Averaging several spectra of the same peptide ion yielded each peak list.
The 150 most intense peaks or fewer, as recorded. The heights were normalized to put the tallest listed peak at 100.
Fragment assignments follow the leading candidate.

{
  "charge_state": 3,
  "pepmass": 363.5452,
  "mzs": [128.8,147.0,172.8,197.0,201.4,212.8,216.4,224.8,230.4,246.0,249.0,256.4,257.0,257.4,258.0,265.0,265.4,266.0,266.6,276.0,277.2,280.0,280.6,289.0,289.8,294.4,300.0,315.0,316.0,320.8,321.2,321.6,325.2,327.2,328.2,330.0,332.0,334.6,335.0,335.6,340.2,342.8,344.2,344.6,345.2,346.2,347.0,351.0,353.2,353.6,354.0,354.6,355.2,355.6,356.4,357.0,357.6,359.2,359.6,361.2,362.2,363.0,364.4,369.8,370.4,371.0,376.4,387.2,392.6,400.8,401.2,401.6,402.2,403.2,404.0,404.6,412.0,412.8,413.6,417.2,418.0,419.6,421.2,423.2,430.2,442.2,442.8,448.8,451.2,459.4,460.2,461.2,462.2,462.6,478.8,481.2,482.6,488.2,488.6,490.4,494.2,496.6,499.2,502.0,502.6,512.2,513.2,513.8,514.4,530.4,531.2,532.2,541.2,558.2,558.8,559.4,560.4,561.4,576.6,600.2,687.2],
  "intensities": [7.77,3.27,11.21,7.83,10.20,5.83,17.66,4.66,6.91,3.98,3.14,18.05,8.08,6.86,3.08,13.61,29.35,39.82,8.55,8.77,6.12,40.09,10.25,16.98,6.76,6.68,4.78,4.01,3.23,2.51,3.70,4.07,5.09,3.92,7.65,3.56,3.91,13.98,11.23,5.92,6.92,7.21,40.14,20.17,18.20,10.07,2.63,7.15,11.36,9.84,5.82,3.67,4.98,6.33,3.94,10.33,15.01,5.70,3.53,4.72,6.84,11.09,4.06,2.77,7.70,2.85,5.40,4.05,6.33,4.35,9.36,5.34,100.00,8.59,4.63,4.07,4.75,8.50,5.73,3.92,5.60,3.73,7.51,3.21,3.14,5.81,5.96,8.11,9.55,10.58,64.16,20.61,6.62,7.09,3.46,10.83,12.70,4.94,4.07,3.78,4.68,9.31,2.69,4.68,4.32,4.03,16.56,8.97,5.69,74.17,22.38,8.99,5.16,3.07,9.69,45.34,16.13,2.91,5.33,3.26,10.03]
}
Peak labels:
* 402.2 = y3
* 530.4 = y4
* 460.2 = b4
* 559.4 = b5
* 344.2 = b6^2
* 280.0 = b5^2
* 266.0 = y4^2
* 461.2 = b4 M+1
* 289.0 = y2
* 560.4 = b5 M+1
* 357.6 = precursor-H2O^3
* 687.2 = b6
* 276.0 = b2
* 403.2 = y3 M+1
Putative IDs:
  KFSPVQINR [confident]
Modifications: none | Formula: C49H81N15O13 | Monoisotopic mass: 1087.6138 Da | Cleavages seen: 5 of 8 | Residues whose order the peaks leave open: K1-F2, S3-P4, N8-R9

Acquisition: The sample derives from Danio rerio. Tandem mass spectra were obtained by CID. Fragments were measured at unit resolution, so match them within 0.5 m/z.